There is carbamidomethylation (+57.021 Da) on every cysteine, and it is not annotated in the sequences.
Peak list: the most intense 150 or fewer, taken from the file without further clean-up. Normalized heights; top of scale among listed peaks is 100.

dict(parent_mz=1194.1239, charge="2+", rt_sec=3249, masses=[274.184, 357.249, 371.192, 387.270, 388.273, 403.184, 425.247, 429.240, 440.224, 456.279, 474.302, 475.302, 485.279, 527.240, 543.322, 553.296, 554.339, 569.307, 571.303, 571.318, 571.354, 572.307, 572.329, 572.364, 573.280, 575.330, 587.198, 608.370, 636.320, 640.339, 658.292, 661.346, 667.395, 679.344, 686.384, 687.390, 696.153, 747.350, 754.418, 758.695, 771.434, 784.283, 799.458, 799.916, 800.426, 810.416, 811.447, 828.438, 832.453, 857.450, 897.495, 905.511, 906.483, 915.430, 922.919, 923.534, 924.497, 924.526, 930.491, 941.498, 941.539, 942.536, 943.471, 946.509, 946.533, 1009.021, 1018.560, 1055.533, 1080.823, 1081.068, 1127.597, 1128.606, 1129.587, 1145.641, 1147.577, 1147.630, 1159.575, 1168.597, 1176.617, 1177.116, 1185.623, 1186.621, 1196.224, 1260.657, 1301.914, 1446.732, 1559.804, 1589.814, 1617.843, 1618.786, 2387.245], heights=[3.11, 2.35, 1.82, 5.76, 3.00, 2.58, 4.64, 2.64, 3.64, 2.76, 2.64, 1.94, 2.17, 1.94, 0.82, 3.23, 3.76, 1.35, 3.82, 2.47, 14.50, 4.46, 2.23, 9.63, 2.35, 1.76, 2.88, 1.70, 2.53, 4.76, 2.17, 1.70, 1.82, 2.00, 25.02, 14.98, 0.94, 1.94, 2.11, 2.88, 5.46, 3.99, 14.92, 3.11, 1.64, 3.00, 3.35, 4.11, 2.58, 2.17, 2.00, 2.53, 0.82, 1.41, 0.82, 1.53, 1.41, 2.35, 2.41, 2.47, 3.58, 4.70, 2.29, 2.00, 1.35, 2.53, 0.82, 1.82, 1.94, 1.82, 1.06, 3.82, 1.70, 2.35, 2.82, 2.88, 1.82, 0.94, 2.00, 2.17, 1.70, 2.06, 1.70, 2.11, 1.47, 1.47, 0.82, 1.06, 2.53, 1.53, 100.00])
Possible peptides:
- IDAALSSLGIADDQAFIDPSIVR - almost certain
Monoisotopic mass: 2386.2380 Da
Source protein: Histidine--tRNA ligase (hisS, Q9A2P3)
Organism: Caulobacter vibrioides
Neutral mass: 2386.233 Da
Peak identities: 274.184 y2, 387.270 y3, 474.302 y4, 571.354 y5, 686.384 y6, 799.458 y7, 946.533 y8, 1145.641 y10, 1260.657 y11, 1446.732 y13, 1559.804 y14, 1009.021 y19++, 371.192 b4, 571.303 b6, 771.434 b8, 828.438 b9, 941.539 b10, 1127.597 b12, 554.339 y5-NH3, 1128.606 y10-NH3, 679.344 y12-H2O++, 799.916 y15-H2O++, 943.471 y18-H2O++, 553.296 b6-H2O, 640.339 b7-H2O, 923.534 b10-H2O, 1185.623 precursor-NH3++, 2387.245 precursor, 388.273 y3 M+1, 687.390 y6 M+1

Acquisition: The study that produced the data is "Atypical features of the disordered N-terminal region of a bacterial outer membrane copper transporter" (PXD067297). The sample derives from Caulobacter vibrioides NA1000. The sample: strain: NA1000; medium: PYE. Protein cleavage by trypsin. Acquisition instrument: timsTOF Pro.